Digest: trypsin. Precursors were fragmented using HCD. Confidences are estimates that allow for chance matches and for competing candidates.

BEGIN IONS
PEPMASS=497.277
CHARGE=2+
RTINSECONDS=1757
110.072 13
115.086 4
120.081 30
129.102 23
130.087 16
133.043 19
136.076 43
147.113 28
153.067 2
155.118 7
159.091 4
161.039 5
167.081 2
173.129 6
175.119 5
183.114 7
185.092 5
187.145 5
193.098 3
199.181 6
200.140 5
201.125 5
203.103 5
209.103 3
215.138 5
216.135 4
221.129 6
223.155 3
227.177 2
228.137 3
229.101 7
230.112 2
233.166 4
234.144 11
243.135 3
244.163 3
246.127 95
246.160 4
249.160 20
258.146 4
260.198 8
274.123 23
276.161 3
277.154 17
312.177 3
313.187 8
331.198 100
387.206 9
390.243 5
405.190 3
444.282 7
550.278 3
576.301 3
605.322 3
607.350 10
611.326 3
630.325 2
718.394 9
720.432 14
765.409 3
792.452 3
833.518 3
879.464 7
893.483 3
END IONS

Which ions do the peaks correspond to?
* 147.113 = y1+
* 234.144 = y2+
* 331.198 = y3+
* 444.282 = y4+
* 607.350 = y5+
* 720.432 = y6+
* 833.518 = y7+
* 274.123 = b2+
* 387.206 = b3+
* 550.278 = b4+
* 129.102 = y1-H2O+
* 130.087 = y1-NH3+
* 216.135 = y2-H2O+
* 313.187 = y3-H2O+
* 133.043 = a1+
* 246.127 = a2+
* 167.081 = int PS-H2O
* 185.092 = int PS
* 199.181 = int LI-CO
* 227.177 = int LI
* 249.160 = int IY-CO
* 277.154 = int IY
* 390.243 = int LIY
* 136.076 = Imm-Y

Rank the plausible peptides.
  C(cam)LIYIPSK: confident, 99%